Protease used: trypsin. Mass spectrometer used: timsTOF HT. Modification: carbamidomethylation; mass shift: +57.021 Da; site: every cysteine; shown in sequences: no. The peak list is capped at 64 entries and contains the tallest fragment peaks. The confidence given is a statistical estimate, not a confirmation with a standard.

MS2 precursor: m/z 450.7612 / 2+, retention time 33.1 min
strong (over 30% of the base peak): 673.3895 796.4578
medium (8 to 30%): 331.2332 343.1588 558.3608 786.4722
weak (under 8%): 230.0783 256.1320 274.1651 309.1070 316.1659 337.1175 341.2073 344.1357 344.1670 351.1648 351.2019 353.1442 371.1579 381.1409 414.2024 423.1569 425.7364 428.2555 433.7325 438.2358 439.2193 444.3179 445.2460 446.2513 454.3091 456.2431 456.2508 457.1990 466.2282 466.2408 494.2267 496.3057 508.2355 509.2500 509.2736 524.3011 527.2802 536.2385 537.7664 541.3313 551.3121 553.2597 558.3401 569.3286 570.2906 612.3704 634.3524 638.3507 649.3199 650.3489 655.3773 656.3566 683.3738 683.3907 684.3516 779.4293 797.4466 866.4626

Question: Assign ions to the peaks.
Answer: y3 +LAK at 331.23, y4 +I at 444.32, y5 +N at 558.36, y6 +D at 673.39, y7 +I at 786.47, b3 +NID at 343.16, b4 +N at 457.20, b5 +I at 570.29, b6 +L at 683.37, y5-NH3 at 541.33, y6-H2O at 655.38, y6-NH3 at 656.36, b5-NH3 at 553.26, DN internal at 230.08, IDNI internal at 456.24

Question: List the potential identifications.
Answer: NIDNILAK - almost certain